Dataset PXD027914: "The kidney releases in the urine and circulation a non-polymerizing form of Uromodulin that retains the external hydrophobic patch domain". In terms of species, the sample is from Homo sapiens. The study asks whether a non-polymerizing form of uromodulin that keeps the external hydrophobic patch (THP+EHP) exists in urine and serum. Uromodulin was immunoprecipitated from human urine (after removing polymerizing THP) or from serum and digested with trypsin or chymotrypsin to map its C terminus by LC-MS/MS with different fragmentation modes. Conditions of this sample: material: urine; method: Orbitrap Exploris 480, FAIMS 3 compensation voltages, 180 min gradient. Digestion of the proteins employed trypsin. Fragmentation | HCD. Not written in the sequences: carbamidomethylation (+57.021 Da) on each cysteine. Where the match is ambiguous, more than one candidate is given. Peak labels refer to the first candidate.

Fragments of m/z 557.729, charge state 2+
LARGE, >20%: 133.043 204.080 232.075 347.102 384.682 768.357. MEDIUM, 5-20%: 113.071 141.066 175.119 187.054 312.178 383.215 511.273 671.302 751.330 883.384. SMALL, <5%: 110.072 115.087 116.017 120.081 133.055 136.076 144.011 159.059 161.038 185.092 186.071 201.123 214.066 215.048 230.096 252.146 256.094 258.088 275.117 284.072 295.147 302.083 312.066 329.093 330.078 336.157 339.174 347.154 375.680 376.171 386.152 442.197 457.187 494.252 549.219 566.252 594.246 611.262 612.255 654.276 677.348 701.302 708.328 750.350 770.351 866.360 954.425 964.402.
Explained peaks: 110.072 is imm H | 133.043 is a1 | 175.119 is y1 | 204.080 is a2 | 214.066 is b2-H2O | 232.075 is b2 | 312.178 is y2 | 329.093 is b3-H2O | 336.157 is y5²⁺ | 347.102 is b3 | 376.171 is y6-NH3²⁺ | 383.215 is y3 | 384.682 is y6²⁺ | 386.152 is int PCQ | 442.197 is y7²⁺ | 457.187 is int PCQA | 494.252 is y4-NH3 | 511.273 is y4 | 549.219 is precursor-NH3²⁺ | 594.246 is int PCQAH | 654.276 is y5-NH3 | 671.302 is y5 | 751.330 is y6-NH3 | 768.357 is y6 | 866.360 is y7-NH3 | 883.384 is y7 | 954.425 is y8
Rank 1: CADPCQAHR
Probability correct: 0.99
Calculated mass: 1113.4444 Da
Intensity explained: 80%
Bonds covered: 8 of 8
Species: Homo sapiens